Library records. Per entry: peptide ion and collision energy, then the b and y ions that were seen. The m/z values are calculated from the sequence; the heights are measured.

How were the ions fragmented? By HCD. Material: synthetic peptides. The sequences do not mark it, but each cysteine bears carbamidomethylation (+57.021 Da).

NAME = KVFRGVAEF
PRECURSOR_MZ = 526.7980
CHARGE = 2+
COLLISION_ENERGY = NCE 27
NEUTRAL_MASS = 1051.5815
m/z	INTENSITY %	annotation
166.086	58.98	y1
228.171	8.00	b2
295.129	7.00	y2
344.219	4.00	b6++
366.166	5.00	y3
379.737	12.00	b7++
444.259	100.00	b8++
531.340	4.00	b4
588.362	1.00	b5
678.357	4.00	y6
687.430	13.00	b6
758.467	21.00	b7
825.425	46.00	y7
887.510	30.00	b8
924.494	36.01	y8

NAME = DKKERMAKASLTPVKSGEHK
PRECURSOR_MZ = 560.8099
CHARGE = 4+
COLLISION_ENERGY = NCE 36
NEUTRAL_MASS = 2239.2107
m/z	INTENSITY %	annotation
147.113	62.50	y1
244.129	18.75	b2
279.138	6.25	y5++
284.172	50.00	y2
329.188	3.12	b5++
343.185	21.88	y6++
372.224	3.12	b3
430.226	12.50	b7++
441.246	75.00	y8++
453.919	9.38	b12+++
470.236	18.75	y4
486.270	46.88	b13+++
491.769	12.50	y9++
494.274	25.00	b8++
519.292	6.25	b14+++
529.792	18.75	b9++
548.311	6.25	y10++
557.268	100.00	y5
573.308	15.62	b10++
580.658	6.25	y16+++
591.001	3.12	b16+++
591.828	6.25	y11++
623.672	18.75	y17+++
627.346	15.62	y12++
629.850	28.12	b11++
653.023	9.38	b18+++
657.368	9.38	b5
666.370	75.00	y18+++
680.374	84.38	b12++
685.363	68.75	y6
691.394	3.12	y13++
698.709	21.88	b19+++
728.901	9.38	b13++
778.435	28.12	b14++
784.431	15.62	y7
859.445	9.38	b7
881.484	40.62	y8
982.532	3.12	y9

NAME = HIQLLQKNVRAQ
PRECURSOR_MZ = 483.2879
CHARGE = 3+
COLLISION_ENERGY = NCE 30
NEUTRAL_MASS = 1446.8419
m/z	INTENSITY %	annotation
147.076	30.30	y1
218.114	3.03	y2
251.150	33.33	b2
303.192	6.06	b5++
358.214	21.22	y6++
374.215	12.12	y3
379.209	27.27	b3
422.243	6.06	y7++
473.283	30.30	y4
478.785	9.09	y8++
488.290	6.06	b8++
492.293	84.86	b4
535.327	9.09	y9++
587.326	100.00	y5
599.357	27.27	y10++
605.377	48.49	b5
655.899	39.40	y11++
715.421	60.60	y6
733.436	18.18	b6
843.480	24.24	y7
956.564	6.06	y8
1069.648	3.03	y9